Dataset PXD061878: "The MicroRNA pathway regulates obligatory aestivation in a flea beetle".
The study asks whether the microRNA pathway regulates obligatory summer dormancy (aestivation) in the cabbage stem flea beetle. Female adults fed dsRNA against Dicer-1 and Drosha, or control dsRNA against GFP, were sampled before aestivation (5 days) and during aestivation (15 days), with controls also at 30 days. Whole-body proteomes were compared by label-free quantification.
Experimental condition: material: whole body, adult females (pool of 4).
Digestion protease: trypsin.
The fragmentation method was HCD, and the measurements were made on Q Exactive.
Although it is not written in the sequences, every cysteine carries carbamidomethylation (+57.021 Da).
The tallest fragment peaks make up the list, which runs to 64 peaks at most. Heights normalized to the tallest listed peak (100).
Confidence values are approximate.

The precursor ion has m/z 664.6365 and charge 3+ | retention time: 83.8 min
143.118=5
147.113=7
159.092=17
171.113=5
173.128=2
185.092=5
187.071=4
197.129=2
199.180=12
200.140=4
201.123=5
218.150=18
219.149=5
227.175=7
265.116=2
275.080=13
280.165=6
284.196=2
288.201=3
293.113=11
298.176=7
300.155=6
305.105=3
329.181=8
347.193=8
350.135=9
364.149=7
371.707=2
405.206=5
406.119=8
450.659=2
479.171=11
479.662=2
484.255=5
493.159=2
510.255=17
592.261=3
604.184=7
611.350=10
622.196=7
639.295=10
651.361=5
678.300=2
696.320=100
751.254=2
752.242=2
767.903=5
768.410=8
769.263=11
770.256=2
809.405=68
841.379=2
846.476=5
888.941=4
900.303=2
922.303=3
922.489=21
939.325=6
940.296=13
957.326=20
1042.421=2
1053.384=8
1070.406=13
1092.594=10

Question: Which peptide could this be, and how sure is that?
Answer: NCMSEFMGLILGEYEAK (99%)

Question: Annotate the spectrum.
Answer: internal GL-CO at 143.118 | y_1 at 147.113 | internal GL at 171.113 | internal GE at 187.071 | internal LI-CO at 199.180 | y_2-H2O at 200.140 | y_2-NH3 at 201.123 | y_2 at 218.150 | internal LI at 227.175 | internal EY-CO at 265.116 | b_2 at 275.080 | internal GLI at 284.196 | internal EY at 293.113 | internal LGE at 300.155 | y_3-H2O at 329.181 | y_3 at 347.193 | internal GEY at 350.135 | internal SEF at 364.149 | y_7²⁺ at 405.206 | b_3 at 406.119 | b_4 at 493.159 | y_4 at 510.255 | b_5-H2O at 604.184 | b_5 at 622.196 | y_5 at 639.295 | y_6 at 696.320 | b_6-H2O at 751.254 | b_6-NH3 at 752.242 | b_6 at 769.263 | y_7 at 809.405 | b_7 at 900.303 | y_8 at 922.489 | b_8-H2O at 939.325 | b_8-NH3 at 940.296 | b_8 at 957.326 | a_9 at 1042.421 | b_9-NH3 at 1053.384 | b_9 at 1070.406 | y_10 at 1092.594

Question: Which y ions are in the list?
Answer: y1, y2, y3, y4, y5, y6, y7, y8 and y10.

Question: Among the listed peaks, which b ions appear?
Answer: b2, b3, b4, b5, b6, b7, b8 and b9.